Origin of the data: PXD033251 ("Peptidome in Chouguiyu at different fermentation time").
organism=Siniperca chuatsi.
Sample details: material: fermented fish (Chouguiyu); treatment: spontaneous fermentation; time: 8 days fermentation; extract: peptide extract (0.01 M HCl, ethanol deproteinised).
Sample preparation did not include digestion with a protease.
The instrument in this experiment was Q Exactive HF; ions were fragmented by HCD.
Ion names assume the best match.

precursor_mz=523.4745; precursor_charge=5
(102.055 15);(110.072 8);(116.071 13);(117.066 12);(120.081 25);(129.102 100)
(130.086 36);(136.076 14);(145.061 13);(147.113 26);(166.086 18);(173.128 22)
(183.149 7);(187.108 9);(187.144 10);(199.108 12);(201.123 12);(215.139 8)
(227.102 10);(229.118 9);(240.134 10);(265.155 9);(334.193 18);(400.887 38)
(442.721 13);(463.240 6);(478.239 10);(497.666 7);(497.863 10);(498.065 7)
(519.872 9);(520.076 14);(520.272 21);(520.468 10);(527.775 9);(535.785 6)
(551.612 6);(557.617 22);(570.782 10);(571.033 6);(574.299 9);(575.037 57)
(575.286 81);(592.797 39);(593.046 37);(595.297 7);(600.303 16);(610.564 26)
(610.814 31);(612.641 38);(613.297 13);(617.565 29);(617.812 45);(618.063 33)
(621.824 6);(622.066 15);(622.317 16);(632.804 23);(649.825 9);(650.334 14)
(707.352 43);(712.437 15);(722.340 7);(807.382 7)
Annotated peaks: 147.11 y1 +K, 334.19 y9(3+), 400.89 y11(3+) +AE, 497.67 y22(5+), 535.79 b9(2+), 600.30 b10(2+) +E, 707.35 b12(2+) +VD, 129.10 y1-18, 130.09 y1-17, 649.83 y12-17(2+), 102.06 a1, 519.87 p-18(5+), 497.86 y22(5+) iso1, 498.07 y22(5+) iso2, 520.08 p-18(5+) iso1, 520.27 p-18(5+) iso2, 520.47 p-18(5+) iso3
Possible sequences:
1. ESRVRELEAEVDAEQRRGADAVK (tentative)
Neutral mass: 2612.336 Da